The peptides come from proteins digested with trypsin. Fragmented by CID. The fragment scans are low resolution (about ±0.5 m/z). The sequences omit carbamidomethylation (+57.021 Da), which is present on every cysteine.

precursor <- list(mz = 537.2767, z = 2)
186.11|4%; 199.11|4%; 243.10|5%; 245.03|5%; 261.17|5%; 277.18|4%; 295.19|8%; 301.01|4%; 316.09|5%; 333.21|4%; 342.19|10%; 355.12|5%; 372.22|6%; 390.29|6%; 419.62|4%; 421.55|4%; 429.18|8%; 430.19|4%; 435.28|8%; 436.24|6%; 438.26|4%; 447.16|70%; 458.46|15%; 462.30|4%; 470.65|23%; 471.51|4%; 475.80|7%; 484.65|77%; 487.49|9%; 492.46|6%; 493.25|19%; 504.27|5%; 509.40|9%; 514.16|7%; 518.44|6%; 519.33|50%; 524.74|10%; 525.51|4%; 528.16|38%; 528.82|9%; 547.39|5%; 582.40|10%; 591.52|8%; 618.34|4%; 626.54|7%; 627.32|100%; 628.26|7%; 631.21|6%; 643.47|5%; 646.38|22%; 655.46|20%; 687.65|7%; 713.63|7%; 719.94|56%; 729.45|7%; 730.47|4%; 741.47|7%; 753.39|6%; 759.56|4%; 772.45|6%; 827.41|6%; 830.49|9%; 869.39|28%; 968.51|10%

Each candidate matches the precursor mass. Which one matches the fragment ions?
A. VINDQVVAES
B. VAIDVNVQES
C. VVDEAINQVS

Candidate C. b and y ions that find a matching peak: 2 for A, 2 for B and 9 for C.

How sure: high, 99%
Annotated peaks:
627.32: b6
447.16: y4
528.16: precursor-H2O 2+
869.39: b8
968.51: b9
429.18: y4-H2O
628.26: b6 isotope
741.47: b7
514.16: b5
631.21: y6
316.09: y3-NH3
333.21: y3
199.11: b2